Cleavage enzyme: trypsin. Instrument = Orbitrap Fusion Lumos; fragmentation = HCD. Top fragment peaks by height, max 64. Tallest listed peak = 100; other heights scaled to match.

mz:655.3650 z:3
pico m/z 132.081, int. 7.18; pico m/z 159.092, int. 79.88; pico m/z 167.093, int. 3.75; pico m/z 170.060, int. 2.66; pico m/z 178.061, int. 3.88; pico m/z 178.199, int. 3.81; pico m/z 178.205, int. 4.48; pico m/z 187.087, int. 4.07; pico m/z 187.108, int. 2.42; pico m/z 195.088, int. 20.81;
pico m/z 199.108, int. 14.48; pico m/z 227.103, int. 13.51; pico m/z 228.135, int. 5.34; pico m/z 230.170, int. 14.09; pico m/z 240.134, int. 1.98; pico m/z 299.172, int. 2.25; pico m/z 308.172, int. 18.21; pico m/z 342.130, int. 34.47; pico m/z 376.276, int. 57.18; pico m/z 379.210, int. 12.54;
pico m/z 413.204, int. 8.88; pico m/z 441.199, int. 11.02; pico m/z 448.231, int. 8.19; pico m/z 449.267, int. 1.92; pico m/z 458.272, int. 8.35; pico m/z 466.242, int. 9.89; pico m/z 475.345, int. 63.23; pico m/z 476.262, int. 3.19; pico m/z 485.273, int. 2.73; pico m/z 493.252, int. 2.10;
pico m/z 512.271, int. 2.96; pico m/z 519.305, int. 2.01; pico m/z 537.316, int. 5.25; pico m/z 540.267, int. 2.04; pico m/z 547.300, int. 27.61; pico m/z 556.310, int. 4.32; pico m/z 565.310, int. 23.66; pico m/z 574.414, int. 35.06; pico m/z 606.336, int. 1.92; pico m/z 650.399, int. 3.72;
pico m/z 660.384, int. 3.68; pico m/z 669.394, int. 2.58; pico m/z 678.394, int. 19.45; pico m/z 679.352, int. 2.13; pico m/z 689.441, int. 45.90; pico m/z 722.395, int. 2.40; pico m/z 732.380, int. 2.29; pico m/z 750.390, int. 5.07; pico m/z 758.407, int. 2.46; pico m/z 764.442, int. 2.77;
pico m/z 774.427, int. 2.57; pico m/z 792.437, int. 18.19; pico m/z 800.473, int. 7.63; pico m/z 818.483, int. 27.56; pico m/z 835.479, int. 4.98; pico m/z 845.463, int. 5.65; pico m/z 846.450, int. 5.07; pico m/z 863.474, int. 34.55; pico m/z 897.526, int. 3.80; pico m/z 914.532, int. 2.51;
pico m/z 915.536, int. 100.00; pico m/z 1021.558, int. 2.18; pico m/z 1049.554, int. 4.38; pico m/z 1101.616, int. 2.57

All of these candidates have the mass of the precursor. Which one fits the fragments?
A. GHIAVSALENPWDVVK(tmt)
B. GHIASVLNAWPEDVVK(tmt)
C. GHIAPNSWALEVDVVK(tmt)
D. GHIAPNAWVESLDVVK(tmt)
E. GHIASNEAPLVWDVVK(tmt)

B, peptide GHIASVLNAWPEDVVK(tmt). Matches (b and y ions) = 8 for A, 17 for B, 8 for C, 8 for D and 8 for E.

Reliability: 0.99
Interpreted peaks:
915.536 → y6
159.092 → immonium W
475.345 → y2
376.276 → y1
689.441 → y4
574.414 → y3
863.474 → b9
342.130 → PED internal
547.300 → b6-H2O
818.483 → y5
565.310 → b6
195.088 → b2
678.394 → b7
308.172 → b3
792.437 → b8
199.108 → PE-CO internal
230.170 → tag ion
227.103 → PE internal
379.210 → b4
441.199 → PEDV internal
466.242 → b5
458.272 → y6²⁺
448.231 → b5-H2O
800.473 → y5-H2O
845.463 → b9-H2O
228.135 → LN internal
537.316 → a6
846.450 → b9-NH3
835.479 → a9
1049.554 → b10
897.526 → y6-H2O
167.093 → a2
650.399 → a7
660.384 → b7-H2O
764.442 → a8
1101.616 → y7
774.427 → b8-H2O
187.108 → SV internal
299.172 → LNA internal
1021.558 → a10
540.267 → PEDVV internal
449.267 → y6-H2O²⁺